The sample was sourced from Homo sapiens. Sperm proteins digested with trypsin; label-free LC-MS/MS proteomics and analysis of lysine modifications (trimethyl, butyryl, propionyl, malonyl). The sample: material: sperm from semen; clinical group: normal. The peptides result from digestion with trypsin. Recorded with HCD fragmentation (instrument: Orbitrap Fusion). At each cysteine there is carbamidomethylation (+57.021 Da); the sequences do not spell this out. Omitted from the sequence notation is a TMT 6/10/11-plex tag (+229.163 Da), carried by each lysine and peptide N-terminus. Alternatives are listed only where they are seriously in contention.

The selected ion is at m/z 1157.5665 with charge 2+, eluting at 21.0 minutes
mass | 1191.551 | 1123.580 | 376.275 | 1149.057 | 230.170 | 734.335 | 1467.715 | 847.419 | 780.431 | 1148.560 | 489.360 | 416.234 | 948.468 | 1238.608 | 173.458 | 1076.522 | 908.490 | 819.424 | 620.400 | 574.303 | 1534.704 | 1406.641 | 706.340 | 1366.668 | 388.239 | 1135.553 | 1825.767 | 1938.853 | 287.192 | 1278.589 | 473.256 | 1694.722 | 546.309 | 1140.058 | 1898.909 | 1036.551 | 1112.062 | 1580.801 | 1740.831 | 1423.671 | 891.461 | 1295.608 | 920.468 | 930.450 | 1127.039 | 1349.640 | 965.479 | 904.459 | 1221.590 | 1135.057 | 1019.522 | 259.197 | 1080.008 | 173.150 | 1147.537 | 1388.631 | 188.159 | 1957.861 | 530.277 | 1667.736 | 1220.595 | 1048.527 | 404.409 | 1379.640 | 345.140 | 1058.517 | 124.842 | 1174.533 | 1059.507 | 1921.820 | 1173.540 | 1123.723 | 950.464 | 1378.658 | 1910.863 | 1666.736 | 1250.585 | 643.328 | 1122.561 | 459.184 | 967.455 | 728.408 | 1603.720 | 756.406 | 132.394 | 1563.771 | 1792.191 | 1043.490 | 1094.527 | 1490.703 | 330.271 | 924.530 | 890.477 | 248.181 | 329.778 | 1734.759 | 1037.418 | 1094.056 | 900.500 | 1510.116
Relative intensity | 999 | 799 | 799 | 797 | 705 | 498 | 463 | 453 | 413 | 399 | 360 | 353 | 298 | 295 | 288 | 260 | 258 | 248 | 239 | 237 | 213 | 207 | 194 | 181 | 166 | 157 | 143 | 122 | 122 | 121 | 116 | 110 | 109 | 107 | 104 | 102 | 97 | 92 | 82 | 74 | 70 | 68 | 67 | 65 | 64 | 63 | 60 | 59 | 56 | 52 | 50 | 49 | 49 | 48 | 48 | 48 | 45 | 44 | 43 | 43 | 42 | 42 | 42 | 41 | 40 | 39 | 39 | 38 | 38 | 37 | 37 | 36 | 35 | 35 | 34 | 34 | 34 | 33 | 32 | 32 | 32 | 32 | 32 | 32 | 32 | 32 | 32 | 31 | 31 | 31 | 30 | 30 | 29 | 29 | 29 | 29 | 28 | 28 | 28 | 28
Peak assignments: intact tag = 230.170; a1 = 259.197; b1 = 287.192; TQN[Deamidated] internal = 345.140; y1 = 376.275; a2 = 388.239; b2 = 416.234; QN[Deamidated]SQ internal = 459.184; b3 = 473.256; y2 = 489.360; a4 = 546.309; b4 = 574.303; y3 = 620.400; a5 = 706.340; b5 = 734.335; y4 = 780.431; a6 = 819.424; b6 = 847.419; y5-NH3 = 891.461; y5 = 908.490; a7 = 920.468; b7-H2O = 930.450; b7 = 948.468; y6-NH3 = 1019.522; y6 = 1036.551; a8 = 1048.527; b8-H2O = 1058.517; b8-NH3 = 1059.507; b8 = 1076.522; y7 = 1123.580; precursor-H2O++ = 1148.560; precursor-NH3++ = 1149.057; b9-H2O = 1173.540; b9-NH3 = 1174.533; b9 = 1191.551; y8-H2O = 1220.595; y8-NH3 = 1221.590; y8 = 1238.608; a10 = 1250.585; b10 = 1278.589; y9-NH3 = 1349.640; y9 = 1366.668; b11-H2O = 1388.631; b11 = 1406.641; y10 = 1467.715; b12 = 1534.704; y11-NH3 = 1563.771; y11 = 1580.801; a13 = 1666.736; a13 iso1 = 1667.736; b13 = 1694.722; y12 = 1740.831; b14 = 1825.767; y14 = 1898.909; a15 = 1910.863; b15-NH3 = 1921.820; b15 = 1938.853
Shortlist: {"GEGTCITQN[Deamidated]SQQCMLK": "confident"}
Mods: deamidation on N9
Formula: C88[13C]8H162N24[15N]2O33S3
Intensity explained: 85%
Source protein: Acrosomal protein SP-10 (ACRV1, P26436)
Position in protein: 205-220
Protein's organism: Homo sapiens
Observed mass: 2313.118 Da
Order not fixed by the main ion series: none